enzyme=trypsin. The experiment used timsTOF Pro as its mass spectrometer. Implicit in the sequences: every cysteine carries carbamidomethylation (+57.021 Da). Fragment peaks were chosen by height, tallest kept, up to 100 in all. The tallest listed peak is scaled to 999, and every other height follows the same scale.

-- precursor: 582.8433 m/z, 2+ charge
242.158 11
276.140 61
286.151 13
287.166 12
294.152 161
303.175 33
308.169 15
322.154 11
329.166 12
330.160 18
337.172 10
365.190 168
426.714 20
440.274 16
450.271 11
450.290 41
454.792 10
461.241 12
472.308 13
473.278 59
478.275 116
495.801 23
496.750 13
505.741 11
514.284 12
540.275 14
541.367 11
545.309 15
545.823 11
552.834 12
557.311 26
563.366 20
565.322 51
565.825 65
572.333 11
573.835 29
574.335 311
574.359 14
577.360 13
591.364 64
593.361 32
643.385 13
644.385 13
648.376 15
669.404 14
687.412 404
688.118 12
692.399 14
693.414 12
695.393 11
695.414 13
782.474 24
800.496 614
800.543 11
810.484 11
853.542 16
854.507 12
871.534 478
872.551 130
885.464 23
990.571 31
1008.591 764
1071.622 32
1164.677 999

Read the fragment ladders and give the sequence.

The neutral mass of the precursor (m/z 582.8433, 2+) is 1163.672 Da.

y-ion series, C-terminus onward, starting at 19.018 (water plus a proton):
y2 303.175: +284.157 = a gap (could be Q + R, in either order)
y4 473.278: +170.103 = a gap (could be A + V, or G + L/I, in either order)
y5 574.335: +101.057 = T
y6 687.412: +113.077 = L/I
y7 800.496: +113.084 = L/I
y8 871.534: +71.038 = A
y9 1008.591: +137.057 = H
How far from the last y ion to MH+? 156.09 = a gap (could be R, or G + V, in either order)

b-ion ladder, read starting at the N-terminus, from a single proton (1.007):
b 294.152: +293.145 = a gap (could be H + R, in either order)
b 365.190: +71.038 = A
b 478.275: +113.085 = L/I
b 591.364: +113.089 = L/I
b 692.399: +101.035 = T
b 990.571: +298.172 = a stretch of undetermined residues
Whole peptide (MH+, less water) minus the last b ion: 156.10 = R

Joining the ladders at b 990.571 and y 303.175: 128.06 = Q

That gives (156.09 Da)HALLT(170.103 Da)QR; these steps do not settle the rest. Leu and Ile weigh the same, so both are written L.

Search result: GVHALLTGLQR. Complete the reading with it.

156.09 = GV (calculated 156.090)
170.103 = GL (calculated 170.106)
Its calculated mass is 1163.677 Da, and the precursor gives 1163.672.

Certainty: 0.99
Annotated peaks:
286.151,y2-NH3+
294.152,b3+
303.175,y2+
308.169,internal VHA
365.190,b4+
473.278,y4+
478.275,b5+
495.801,y9-H2O++
545.823,y10-NH3++
557.311,y5-NH3+
563.366,a6+
573.835,precursor-H2O++
574.335,y5+
591.364,b6+
669.404,y6-H2O+
687.412,y6+
692.399,b7+
782.474,y7-H2O+
800.496,y7+
853.542,y8-H2O+
854.507,y8-NH3+
871.534,y8+
990.571,b10+
1008.591,y9+
1164.677,precursor+